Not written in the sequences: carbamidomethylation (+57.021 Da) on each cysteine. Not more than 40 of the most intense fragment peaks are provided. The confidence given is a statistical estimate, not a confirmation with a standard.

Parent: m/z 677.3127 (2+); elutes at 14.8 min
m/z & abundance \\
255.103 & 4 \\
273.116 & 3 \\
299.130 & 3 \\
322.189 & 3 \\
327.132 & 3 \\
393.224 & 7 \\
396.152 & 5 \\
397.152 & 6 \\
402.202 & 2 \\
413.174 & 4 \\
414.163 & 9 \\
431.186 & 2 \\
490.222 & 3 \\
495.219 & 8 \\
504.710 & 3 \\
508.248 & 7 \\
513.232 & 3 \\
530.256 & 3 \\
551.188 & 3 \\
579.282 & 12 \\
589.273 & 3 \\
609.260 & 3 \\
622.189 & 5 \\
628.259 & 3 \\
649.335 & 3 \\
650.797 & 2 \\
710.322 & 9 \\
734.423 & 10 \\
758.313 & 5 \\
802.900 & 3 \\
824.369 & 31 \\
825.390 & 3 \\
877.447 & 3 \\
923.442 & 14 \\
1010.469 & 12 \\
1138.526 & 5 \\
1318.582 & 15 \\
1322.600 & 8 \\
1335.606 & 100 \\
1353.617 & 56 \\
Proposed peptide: QSGASVNMADAFR
Confidence: 99%
Monoisotopic mass: 1352.6143 Da
Precursor error: -2.5 ppm
Bond coverage: 10 of 12
Taxon: Saccharomyces cerevisiae
Measured neutral mass: 1352.611 Da
Order not shown by the fragments: Q1-S2, F12-R13
Assignments: 255.103: b3-H2O; 273.116: b3; 322.189: y2; 327.132: b4-NH3; 393.224: y3; 413.174: b5-H2O; 414.163: b5-NH3; 431.186: b5; 508.248: y4; 513.232: b6-NH3; 530.256: b6; 579.282: y5; 710.322: y6; 758.313: b8-NH3; 824.369: y7; 923.442: y8; 1010.469: y9; 1138.526: y11; 1353.617: parent

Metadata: The sample originates from Saccharomyces cerevisiae. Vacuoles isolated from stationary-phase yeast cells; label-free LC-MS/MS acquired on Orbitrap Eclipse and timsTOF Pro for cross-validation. Conditions of this sample: strain: BY4741; material: isolated vacuoles; genotype: vps35 deletion; time: stationary phase. The proteins had been digested by trypsin.